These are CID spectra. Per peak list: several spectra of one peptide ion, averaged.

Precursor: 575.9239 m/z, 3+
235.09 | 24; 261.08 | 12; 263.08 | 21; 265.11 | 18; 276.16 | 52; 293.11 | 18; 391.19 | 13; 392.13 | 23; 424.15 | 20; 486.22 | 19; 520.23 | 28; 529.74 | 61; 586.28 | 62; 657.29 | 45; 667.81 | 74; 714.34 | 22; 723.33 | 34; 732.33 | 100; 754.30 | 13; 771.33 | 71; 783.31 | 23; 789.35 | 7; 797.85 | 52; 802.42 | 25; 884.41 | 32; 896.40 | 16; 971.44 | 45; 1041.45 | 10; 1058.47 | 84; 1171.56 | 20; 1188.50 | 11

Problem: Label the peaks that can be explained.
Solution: {"276.16": "y2 +TR", "391.19": "y3 +D", "520.23": "y4 +E", "657.29": "y5 +H", "771.33": "y6 +N", "884.41": "y7 +L", "971.44": "y8 +S", "486.22": "y8²⁺", "1058.47": "y9 +S", "529.74": "y9²⁺", "1171.56": "y10 +L", "586.28": "y10²⁺", "667.81": "y11²⁺ +Y", "732.33": "y12²⁺ +E", "797.85": "y13²⁺ +M", "263.08": "b2 +MM", "392.13": "b3 +E", "754.30": "y6-NH3", "1041.45": "y9-NH3", "723.33": "y12-H2O²⁺", "1188.50": "b10-H2O", "235.09": "a2", "261.08": "internal ME", "265.11": "internal EY-CO", "293.11": "internal EY", "424.15": "internal MEY"}

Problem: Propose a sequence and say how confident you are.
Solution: MMEYLSSLNHEDTR [99%]

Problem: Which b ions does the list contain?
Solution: b2 and b3.

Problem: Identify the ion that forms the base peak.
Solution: m/z 732.33 corresponds to y12²⁺, i.e. the last 12 residues (EYLSSLNHEDTR), charge 2+.